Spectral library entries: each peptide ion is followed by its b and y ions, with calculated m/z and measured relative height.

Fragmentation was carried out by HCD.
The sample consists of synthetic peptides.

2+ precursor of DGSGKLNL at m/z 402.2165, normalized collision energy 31
(132.102 | 90) = y1
(173.056 | 100) = b2
(246.145 | 23) = y2
(260.088 | 13) = b3
(317.109 | 4) = b4
(359.229 | 13) = y3
(445.204 | 18) = b5
(487.324 | 15) = y4
(544.345 | 65) = y5
(558.288 | 64) = b6
(631.377 | 37) = y6
(672.331 | 22) = b7
(688.399 | 10) = y7

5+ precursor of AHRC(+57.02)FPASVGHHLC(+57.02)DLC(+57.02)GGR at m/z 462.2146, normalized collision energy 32
(175.119 | 25) = y1
(209.103 | 6) = b2
(225.100 | 9) = y4++
(232.140 | 13) = y2
(289.162 | 100) = y3
(336.655 | 28) = b5++
(385.182 | 21) = b6++
(420.700 | 30) = b7++
(449.193 | 92) = y4
(453.216 | 18) = b12+++
(464.216 | 20) = b8++
(490.911 | 2) = b13+++
(525.235 | 6) = b4
(542.261 | 6) = b10++
(544.254 | 8) = b14+++
(562.277 | 5) = y5
(582.596 | 24) = b15+++
(610.791 | 16) = b11++
(672.303 | 25) = b5
(679.320 | 13) = b12++
(735.862 | 2) = b13++
(840.393 | 2) = b7
(873.391 | 20) = b15++
(927.425 | 6) = b8
(1026.494 | 2) = b9
(1083.515 | 6) = b10
(1220.574 | 2) = b11

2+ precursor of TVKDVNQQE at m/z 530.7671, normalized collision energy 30
(148.060 | 55) = y1
(201.123 | 100) = b2
(276.119 | 32) = y2
(329.182 | 6) = b6++
(393.211 | 47) = b7++
(457.241 | 20) = b8++
(543.314 | 6) = b5
(657.357 | 16) = b6
(785.415 | 51) = b7
(860.411 | 68) = y7
(913.474 | 11) = b8

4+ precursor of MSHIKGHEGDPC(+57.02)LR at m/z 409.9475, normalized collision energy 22
(175.119 | 9) = y1
(273.147 | 55) = y4++
(288.203 | 42) = y2
(326.492 | 2) = b9+++
(356.139 | 3) = b3
(364.835 | 28) = b10+++
(396.203 | 5) = b7++
(427.884 | 1) = y11+++
(448.234 | 29) = y3
(460.724 | 2) = b8++
(469.223 | 2) = b4
(473.570 | 11) = y12+++
(489.235 | 3) = b9++
(502.581 | 100) = y13+++
(520.733 | 3) = y9++
(545.286 | 35) = y4
(546.748 | 73) = b10++
(584.780 | 3) = y10++
(595.275 | 8) = b11++
(641.322 | 5) = y11++
(660.313 | 2) = y5
(675.290 | 3) = b12++
(717.335 | 2) = y6

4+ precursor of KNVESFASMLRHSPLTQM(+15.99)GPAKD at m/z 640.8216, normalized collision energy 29
(134.045 | 41) = y1
(243.145 | 11) = b2
(244.129 | 7) = y5++
(262.140 | 59) = y2
(317.647 | 11) = y6++
(333.177 | 7) = y3
(342.214 | 11) = b3
(381.676 | 7) = y7++
(388.701 | 7) = b7++
(430.230 | 22) = y4
(432.200 | 15) = y8++
(467.575 | 7) = b12+++
(471.256 | 11) = b4
(487.251 | 96) = y5
(496.586 | 52) = b13+++
(528.937 | 30) = b14+++
(537.268 | 44) = y10++
(558.288 | 41) = b5
(566.620 | 63) = y15+++
(580.784 | 11) = y11++
(600.314 | 26) = b16+++
(634.286 | 70) = y6
(643.000 | 33) = b17+++
(668.333 | 11) = y18+++
(692.012 | 26) = b18+++
(700.859 | 41) = b12++
(705.357 | 48) = b6
(711.019 | 26) = b19+++
(727.364 | 15) = y13++
(740.358 | 15) = y20+++
(743.370 | 11) = b20+++
(744.375 | 100) = b13++
(762.345 | 41) = y7
(767.049 | 26) = b21+++
(773.380 | 11) = y21+++
(776.394 | 11) = b7
(783.906 | 15) = y14++
(792.901 | 7) = b14++
(811.395 | 11) = y22+++
(849.427 | 63) = y15++
(863.393 | 74) = y8
(892.943 | 37) = y16++
(899.967 | 26) = b16++
(928.461 | 22) = y17++
(976.477 | 15) = y9
(1045.511 | 15) = y19++
(1066.025 | 7) = b19++
(1110.033 | 15) = y20++

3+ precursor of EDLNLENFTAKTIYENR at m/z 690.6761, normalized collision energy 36
(175.119 | 17) = y1
(245.077 | 54) = b2
(289.162 | 49) = y2
(358.161 | 6) = b3
(418.204 | 15) = y3
(462.251 | 6) = y7++
(472.204 | 4) = b4
(497.769 | 4) = y8++
(548.293 | 11) = y9++
(581.268 | 60) = y4
(585.288 | 2) = b5
(621.828 | 8) = y10++
(678.849 | 19) = y11++
(694.352 | 42) = y5
(743.370 | 20) = y12++
(795.400 | 100) = y6
(799.912 | 16) = y13++
(856.934 | 8) = y14++
(913.476 | 1) = y15++
(923.495 | 48) = y7
(994.532 | 53) = y8
(1095.579 | 48) = y9
(1242.648 | 11) = y10
(1356.691 | 9) = y11
(1485.733 | 4) = y12

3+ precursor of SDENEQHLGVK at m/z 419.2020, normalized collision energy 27
(147.113 | 62) = y1
(203.066 | 100) = b2
(246.181 | 12) = y2
(277.176 | 6) = y5++
(303.203 | 69) = y3
(332.109 | 8) = b3
(341.206 | 8) = y6++
(405.727 | 17) = y7++
(416.287 | 52) = y4
(462.749 | 73) = y8++
(527.270 | 72) = y9++
(553.346 | 58) = y5
(575.194 | 5) = b5
(584.783 | 81) = y10++
(681.404 | 33) = y6
(810.447 | 30) = y7
(924.490 | 16) = y8
(1010.417 | 3) = b9